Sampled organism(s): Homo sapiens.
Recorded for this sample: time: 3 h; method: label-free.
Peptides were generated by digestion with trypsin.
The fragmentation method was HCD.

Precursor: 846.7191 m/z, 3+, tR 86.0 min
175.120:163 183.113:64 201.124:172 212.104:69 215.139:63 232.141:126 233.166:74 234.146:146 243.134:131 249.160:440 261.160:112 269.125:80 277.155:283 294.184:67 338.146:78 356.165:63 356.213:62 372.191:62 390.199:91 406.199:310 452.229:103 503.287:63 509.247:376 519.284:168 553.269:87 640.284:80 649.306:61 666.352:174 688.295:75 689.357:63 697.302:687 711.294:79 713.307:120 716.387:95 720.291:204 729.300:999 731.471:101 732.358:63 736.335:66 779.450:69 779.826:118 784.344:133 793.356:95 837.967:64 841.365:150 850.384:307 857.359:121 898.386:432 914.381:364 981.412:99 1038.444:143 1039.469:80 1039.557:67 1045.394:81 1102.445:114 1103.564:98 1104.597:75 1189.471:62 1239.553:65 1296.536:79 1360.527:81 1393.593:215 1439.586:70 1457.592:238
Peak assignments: 175.120 y1 | 212.104 PGG internal | 215.139 IE-CO internal | 232.141 y2 | 233.166 LF-CO internal | 243.134 IE internal | 249.160 a2 | 261.160 LF internal | 269.125 PGGG internal | 277.155 b2 | 406.199 b3 | 452.229 y4 | 503.287 IELF internal | 509.247 y5 | 519.284 b4 | 640.284 y6 | 666.352 b5 | 697.302 y17-CH4SO++ | 720.291 y17-H2O++ | 729.300 y17++ | 779.826 y18++ | 784.344 y8 | 841.365 y9 | 898.386 y10 | 1038.444 y12-CH4SO | 1102.445 y12 | 1189.471 y13 | 1296.536 y16-CH4SO | 1360.527 y16 | 1393.593 y17-CH4SO | 1439.586 y17-H2O | 1457.592 y17
Top candidate: YIELFLNSTPGGGSGM(ox)GGSGMGGYGR - 0.98
Modifications: oxidation on M16
Chemical formula: C108H164N30O37S2
Monoisotopic mass: 2537.1315 Da
Taxon: Homo sapiens
Observed mass: 2537.135 Da